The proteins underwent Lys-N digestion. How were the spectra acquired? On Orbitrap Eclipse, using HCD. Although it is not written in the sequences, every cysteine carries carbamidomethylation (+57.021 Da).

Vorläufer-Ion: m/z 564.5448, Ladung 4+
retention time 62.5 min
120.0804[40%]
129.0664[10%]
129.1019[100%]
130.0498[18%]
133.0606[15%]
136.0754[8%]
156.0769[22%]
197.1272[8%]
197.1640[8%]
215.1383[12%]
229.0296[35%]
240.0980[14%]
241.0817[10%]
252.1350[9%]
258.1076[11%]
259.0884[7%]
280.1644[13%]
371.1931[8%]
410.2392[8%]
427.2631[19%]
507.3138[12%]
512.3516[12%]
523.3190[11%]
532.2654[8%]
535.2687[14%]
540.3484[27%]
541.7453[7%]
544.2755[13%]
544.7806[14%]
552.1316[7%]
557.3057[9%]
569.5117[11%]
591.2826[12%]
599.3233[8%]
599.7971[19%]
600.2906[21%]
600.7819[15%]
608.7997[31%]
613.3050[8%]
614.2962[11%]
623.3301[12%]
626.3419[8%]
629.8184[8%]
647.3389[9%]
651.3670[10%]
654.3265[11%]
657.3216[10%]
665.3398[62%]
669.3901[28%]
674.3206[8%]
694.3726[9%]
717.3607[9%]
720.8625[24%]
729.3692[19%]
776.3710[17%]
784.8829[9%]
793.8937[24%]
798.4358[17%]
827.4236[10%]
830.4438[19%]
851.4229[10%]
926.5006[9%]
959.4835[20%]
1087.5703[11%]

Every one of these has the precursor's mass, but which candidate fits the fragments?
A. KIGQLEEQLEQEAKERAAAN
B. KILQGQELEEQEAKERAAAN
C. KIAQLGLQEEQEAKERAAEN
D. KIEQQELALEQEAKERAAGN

A
Count of matched b and y ions: 13 for A, 7 for B, 2 for C and 1 for D.

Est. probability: 0.99
Annotated peaks: 133.0606 is y(1); 830.4438 is y(8); 959.4835 is y(9); 544.2755 is y(10)++; 608.7997 is y(11)++; 665.3398 is y(12)++; 729.3692 is y(13)++; 793.8937 is y(14)++; 427.2631 is b(4); 540.3484 is b(5); 669.3901 is b(6); 798.4358 is b(7); 926.5006 is b(8); 258.1076 is y(3)-NH3; 613.3050 is y(6)-H2O; 614.2962 is y(6)-NH3; 535.2687 is y(10)-H2O++; 599.7971 is y(11)-H2O++; 600.2906 is y(11)-NH3++; 720.8625 is y(13)-NH3++; 784.8829 is y(14)-H2O++; 410.2392 is b(4)-NH3; 523.3190 is b(5)-NH3; 512.3516 is a(5); 371.1931 is internal QLE; 544.7806 is y(10)++ 13C